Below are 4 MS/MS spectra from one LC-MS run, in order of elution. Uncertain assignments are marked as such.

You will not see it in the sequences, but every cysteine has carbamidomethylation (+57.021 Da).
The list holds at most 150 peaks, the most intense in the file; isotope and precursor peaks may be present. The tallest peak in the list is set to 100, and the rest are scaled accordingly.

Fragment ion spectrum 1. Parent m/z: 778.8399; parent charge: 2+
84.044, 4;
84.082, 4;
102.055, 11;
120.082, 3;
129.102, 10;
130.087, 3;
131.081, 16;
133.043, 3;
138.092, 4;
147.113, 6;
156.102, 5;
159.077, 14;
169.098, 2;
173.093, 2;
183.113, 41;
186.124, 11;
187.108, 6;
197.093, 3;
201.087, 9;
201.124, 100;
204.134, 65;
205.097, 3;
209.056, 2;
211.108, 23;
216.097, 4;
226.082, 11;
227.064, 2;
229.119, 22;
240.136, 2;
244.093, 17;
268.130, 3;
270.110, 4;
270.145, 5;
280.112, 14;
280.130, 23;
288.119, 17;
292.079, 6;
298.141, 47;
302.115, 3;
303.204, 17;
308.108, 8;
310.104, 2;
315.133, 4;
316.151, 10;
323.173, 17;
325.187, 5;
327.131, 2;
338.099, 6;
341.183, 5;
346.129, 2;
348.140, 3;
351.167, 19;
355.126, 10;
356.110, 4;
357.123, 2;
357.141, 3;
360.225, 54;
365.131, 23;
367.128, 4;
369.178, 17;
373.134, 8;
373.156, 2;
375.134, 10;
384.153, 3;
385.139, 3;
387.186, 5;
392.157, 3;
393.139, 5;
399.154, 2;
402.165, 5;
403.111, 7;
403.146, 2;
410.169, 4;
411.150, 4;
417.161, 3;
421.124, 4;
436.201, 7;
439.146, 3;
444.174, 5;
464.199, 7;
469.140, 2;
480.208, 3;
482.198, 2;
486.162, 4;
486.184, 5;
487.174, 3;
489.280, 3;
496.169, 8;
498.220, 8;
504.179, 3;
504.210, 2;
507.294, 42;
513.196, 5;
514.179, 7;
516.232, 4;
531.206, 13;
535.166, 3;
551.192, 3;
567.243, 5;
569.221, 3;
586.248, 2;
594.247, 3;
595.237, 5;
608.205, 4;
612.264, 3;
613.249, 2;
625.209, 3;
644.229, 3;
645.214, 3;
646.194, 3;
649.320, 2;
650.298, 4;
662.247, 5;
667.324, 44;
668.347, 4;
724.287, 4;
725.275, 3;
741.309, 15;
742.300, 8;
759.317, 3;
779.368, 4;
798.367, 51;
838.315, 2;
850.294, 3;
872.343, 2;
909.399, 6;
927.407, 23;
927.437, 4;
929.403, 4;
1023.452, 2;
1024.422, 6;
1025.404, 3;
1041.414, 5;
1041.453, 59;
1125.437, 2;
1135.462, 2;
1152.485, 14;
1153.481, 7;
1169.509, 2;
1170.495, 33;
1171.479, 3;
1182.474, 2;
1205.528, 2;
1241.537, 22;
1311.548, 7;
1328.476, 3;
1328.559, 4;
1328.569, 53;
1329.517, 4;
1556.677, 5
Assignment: no reliable match
Observed mass: 1555.665 Da

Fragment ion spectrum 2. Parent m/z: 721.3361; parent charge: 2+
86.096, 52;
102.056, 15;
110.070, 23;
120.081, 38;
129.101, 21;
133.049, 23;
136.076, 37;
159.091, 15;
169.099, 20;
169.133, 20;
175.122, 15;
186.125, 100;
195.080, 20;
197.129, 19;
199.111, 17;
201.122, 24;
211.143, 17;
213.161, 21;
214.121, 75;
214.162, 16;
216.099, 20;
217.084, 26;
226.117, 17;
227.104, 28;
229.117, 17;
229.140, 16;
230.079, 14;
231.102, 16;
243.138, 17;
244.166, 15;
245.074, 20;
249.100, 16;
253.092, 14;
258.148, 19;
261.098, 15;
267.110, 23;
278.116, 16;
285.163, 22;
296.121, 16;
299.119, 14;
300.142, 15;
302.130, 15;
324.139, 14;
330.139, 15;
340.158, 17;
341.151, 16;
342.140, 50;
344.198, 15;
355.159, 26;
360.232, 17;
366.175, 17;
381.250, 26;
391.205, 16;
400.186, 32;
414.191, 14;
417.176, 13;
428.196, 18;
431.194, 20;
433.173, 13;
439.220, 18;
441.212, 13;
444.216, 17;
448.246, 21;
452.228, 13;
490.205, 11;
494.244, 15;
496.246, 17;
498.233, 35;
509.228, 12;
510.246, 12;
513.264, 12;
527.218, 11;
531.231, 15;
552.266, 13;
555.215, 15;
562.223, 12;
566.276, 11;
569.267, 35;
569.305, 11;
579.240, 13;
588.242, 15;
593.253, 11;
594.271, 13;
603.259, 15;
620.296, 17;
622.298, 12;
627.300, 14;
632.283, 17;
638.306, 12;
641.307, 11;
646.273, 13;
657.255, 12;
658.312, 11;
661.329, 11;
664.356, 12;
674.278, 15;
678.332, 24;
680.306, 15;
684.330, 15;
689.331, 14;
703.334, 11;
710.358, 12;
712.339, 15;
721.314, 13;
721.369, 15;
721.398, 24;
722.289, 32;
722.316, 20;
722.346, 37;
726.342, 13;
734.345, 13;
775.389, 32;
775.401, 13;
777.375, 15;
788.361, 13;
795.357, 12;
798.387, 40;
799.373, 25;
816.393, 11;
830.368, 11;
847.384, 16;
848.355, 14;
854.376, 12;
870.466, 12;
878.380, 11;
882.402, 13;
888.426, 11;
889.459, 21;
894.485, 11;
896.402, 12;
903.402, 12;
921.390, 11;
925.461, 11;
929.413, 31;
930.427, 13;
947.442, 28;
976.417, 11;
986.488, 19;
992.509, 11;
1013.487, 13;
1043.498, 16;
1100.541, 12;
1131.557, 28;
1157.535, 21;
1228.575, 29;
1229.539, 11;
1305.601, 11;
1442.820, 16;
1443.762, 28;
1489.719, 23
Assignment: NVADLMTQAGVHEG
ID confidence: 95%
Observed mass: 1440.658 Da
Peak identities:
m/z 86.096: imm L/I
m/z 102.056: imm E
m/z 110.070: imm H
m/z 186.125: a2
m/z 214.121: b2
m/z 285.163: b3
m/z 324.139: y3-H2O
m/z 340.158: y7-H2O(2+)
m/z 342.140: y3
m/z 366.175: internal-VHE
m/z 400.186: b4
m/z 431.194: internal-ADLM
m/z 441.212: y4
m/z 496.246: b5-NH3
m/z 498.233: y5
m/z 513.264: b5
m/z 569.267: y6
m/z 680.306: y7-NH3
m/z 712.339: precursor-H2O(2+)
m/z 798.387: y8
m/z 929.413: y9
m/z 930.427: y9 M+1
m/z 1100.541: b11
m/z 1157.535: y11
m/z 1228.575: y12

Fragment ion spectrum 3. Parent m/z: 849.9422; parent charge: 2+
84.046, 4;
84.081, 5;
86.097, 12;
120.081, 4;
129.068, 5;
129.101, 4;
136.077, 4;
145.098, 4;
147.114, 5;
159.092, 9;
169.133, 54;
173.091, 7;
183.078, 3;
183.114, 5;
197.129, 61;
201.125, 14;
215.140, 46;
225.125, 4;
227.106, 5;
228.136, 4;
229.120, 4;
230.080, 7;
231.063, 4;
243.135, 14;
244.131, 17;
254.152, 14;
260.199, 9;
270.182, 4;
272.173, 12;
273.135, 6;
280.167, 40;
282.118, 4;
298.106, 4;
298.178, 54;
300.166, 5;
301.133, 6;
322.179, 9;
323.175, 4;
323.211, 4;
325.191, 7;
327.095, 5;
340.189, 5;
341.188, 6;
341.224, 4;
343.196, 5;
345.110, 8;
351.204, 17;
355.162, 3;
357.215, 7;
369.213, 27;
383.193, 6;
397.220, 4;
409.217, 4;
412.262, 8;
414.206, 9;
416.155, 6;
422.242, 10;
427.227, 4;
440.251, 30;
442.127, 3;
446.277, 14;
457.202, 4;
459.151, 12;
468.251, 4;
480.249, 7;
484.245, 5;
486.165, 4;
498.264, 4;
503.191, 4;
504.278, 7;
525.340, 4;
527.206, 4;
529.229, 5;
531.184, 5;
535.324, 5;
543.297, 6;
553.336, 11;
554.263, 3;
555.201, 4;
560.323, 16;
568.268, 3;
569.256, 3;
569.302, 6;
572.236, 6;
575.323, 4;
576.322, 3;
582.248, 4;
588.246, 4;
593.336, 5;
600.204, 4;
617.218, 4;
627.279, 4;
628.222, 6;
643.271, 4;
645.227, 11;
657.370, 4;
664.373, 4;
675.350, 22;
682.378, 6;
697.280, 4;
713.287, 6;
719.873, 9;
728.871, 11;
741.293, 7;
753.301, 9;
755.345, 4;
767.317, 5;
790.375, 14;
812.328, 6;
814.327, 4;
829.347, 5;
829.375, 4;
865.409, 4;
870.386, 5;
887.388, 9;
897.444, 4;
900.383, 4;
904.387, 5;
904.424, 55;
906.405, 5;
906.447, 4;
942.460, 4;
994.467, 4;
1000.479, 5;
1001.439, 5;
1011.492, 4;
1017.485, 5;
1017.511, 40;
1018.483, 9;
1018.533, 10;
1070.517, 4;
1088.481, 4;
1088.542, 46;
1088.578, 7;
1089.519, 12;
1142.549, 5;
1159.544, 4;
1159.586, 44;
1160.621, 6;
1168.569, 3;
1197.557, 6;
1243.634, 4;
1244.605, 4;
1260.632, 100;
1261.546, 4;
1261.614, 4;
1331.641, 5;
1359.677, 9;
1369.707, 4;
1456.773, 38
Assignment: EIPVTAAINDDNWIK
ID confidence: 99%
Observed mass: 1697.870 Da
Peak identities:
m/z 84.046: imm E-H2O
m/z 84.081: imm K-NH3
m/z 86.097: imm L/I
m/z 129.101: y1-H2O
m/z 145.098: internal-TA-CO
m/z 147.114: y1
m/z 159.092: imm W
m/z 169.133: internal-PV-CO
m/z 173.091: internal-TA
m/z 183.114: internal-VT-H2O
m/z 197.129: internal-PV
m/z 201.125: internal-VT
m/z 215.140: a2
m/z 225.125: b2-H2O
m/z 228.136: internal-IN
m/z 230.080: internal-ND
m/z 231.063: internal-DD
m/z 243.135: b2
m/z 244.131: internal-TAA
m/z 260.199: y2
m/z 273.135: internal-NW-CO
m/z 280.167: internal-PVT-H2O
m/z 298.178: internal-PVT
m/z 301.133: internal-NW
m/z 322.179: b3-H2O
m/z 340.189: b3
m/z 343.196: internal-VTAA
m/z 345.110: internal-NDD
m/z 357.215: internal-TAAI
m/z 369.213: internal-PVTA
m/z 414.206: internal-AIND
m/z 416.155: internal-DNW
m/z 440.251: internal-PVTAA
m/z 446.277: y3
m/z 459.151: internal-NDDN
m/z 531.184: internal-DDNW
m/z 543.297: y4-NH3
m/z 553.336: internal-PVTAAI
m/z 560.323: y4
m/z 593.336: b6-H2O
m/z 664.373: b7-H2O
m/z 675.350: y5
m/z 682.378: b7
m/z 719.873: y13-H2O(2+)
m/z 728.871: y13(2+)
m/z 790.375: y6
m/z 887.388: y7-NH3
m/z 904.424: y7
m/z 1000.479: y8-NH3
m/z 1017.511: y8
m/z 1070.517: y9-H2O
m/z 1088.542: y9
m/z 1142.549: y10-NH3
m/z 1159.586: y10
m/z 1260.632: y11
m/z 1359.677: y12
m/z 1456.773: y13

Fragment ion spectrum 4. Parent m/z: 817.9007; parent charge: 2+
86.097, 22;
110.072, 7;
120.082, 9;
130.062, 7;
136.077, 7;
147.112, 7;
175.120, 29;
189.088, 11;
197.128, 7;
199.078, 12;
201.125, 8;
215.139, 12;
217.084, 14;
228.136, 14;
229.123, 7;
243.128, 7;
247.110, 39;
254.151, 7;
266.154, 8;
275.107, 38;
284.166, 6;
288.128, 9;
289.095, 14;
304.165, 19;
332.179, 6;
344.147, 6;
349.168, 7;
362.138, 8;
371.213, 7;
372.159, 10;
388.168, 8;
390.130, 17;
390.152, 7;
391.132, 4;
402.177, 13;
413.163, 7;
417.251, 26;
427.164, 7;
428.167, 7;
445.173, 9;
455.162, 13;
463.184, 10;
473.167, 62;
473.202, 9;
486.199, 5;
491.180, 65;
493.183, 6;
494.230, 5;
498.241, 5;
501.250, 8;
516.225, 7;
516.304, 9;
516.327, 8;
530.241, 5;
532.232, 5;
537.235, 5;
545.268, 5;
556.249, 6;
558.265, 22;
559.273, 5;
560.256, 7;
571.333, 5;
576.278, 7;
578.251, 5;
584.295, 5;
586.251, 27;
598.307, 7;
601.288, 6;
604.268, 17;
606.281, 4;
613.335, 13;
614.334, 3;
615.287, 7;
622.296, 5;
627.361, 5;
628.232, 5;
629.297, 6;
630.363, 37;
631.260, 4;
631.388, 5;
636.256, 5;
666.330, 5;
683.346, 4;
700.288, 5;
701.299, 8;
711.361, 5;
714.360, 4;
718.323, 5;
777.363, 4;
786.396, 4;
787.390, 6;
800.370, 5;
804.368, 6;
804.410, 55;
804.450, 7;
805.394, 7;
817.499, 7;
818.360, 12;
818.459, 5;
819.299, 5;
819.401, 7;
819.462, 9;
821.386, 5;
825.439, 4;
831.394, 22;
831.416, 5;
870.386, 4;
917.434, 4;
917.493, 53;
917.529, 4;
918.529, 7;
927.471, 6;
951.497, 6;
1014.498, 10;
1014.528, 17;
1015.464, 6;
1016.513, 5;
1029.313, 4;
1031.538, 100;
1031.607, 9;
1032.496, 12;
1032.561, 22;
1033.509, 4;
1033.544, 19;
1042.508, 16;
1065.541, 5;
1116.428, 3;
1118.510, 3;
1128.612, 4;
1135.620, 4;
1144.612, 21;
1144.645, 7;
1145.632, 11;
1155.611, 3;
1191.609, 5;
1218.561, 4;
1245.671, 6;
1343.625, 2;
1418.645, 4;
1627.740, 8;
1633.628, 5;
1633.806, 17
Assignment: none found
Observed mass: 1633.787 Da

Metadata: Organism of origin: Schistosoma haematobium. First in-depth proteomic characterisation of Schistosoma haematobium extracts that interact with the host: adult excretory/secretory products, adult tegument, egg excretory/secretory products and soluble egg antigens. Adult ES, tegument and egg ES were fractionated by OFFGEL electrophoresis into 24 fractions per replicate, while soluble egg antigen samples were digested in solution; numbers of replicates differ between extracts. Sample conditions: run type: fraction series; strain: Egyptian strain; extract: OFFGEL fraction, trypsin digest; fraction: 5. Proteolysis: trypsin. Mass spectrometer used: TripleTOF 5600.